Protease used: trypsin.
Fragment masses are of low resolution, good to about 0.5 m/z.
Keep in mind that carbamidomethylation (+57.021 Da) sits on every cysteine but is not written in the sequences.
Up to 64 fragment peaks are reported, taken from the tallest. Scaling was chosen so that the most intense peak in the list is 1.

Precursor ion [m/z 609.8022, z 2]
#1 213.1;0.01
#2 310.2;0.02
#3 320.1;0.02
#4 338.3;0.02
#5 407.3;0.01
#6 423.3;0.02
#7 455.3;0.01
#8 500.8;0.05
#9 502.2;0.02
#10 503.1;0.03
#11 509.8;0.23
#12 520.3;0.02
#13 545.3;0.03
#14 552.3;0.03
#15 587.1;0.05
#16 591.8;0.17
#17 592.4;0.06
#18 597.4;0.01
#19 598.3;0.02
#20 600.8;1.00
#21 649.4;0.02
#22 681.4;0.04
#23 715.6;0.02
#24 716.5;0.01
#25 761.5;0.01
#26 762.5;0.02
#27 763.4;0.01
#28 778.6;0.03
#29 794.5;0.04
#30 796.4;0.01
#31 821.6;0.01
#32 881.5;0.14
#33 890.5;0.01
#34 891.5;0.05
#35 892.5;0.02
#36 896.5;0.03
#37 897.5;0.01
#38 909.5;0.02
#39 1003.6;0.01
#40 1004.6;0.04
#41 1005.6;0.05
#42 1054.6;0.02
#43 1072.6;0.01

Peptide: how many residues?
Residues: 10.

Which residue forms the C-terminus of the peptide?
K = lysine.

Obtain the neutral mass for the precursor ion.
Multiplying (m/z − 1.00728) by 2 gives a neutral mass of 1217.590 Da.

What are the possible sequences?
EAHSLEELYK
Match probability: 0.99

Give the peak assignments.
b3-H2O at 320.1, y3 at 423.3, y8-H2O²⁺ at 500.8, y8²⁺ at 509.8, b5-H2O at 520.3, y9²⁺ at 545.3, y4 at 552.3, prec-H2O²⁺ at 600.8, y5 at 681.4, y6 at 794.5, y7 at 881.5, b8-H2O at 891.5, b8-H2O+i at 892.5